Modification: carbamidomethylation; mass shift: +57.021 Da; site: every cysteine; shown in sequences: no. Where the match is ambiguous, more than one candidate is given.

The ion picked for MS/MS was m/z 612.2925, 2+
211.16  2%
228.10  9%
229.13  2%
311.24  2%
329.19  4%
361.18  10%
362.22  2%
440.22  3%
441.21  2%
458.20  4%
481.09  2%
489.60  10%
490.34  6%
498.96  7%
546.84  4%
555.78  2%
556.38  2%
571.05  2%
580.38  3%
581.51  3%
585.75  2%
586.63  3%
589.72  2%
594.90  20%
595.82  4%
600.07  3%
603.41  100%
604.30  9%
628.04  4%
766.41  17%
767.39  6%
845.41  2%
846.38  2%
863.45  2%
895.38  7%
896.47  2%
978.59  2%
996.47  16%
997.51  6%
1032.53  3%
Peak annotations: 361.18 [y2 +WR] | 766.41 [y5 +YNQ] | 895.38 [y6 +E] | 996.47 [y7 +T] | 498.96 [y7++] | 228.10 [b2 +LN] | 329.19 [b3 +T] | 458.20 [b4 +E] | 863.45 [b7 +YNQ] | 489.60 [y7-H2O++] | 546.84 [y8-H2O++] | 211.16 [b2-NH3] | 311.24 [b3-H2O] | 440.22 [b4-H2O] | 845.41 [b7-H2O] | 1032.53 [b8-NH3] | 362.22 [y2 iso1] | 767.39 [y5 iso1] | 896.47 [y6 iso1] | 997.51 [y7 iso1]
Leading candidate: LNTEYNQWR (prob. 99%)
Mass error: -2.2 ppm; Matched intensity: 41%; Backbone bonds with an ion: 4 of 8; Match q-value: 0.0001; Organism: Trypanosoma brucei; Observed mass: 1222.570 Da; Order not fixed by the main ion series: L1-N2, Y5-Q7, W8-R9

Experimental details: Derived from Trypanosoma brucei brucei TREU927. Protease: trypsin. Instrument used: LTQ Orbitrap Elite. MS2 resolution: low (0.5 m/z tolerance).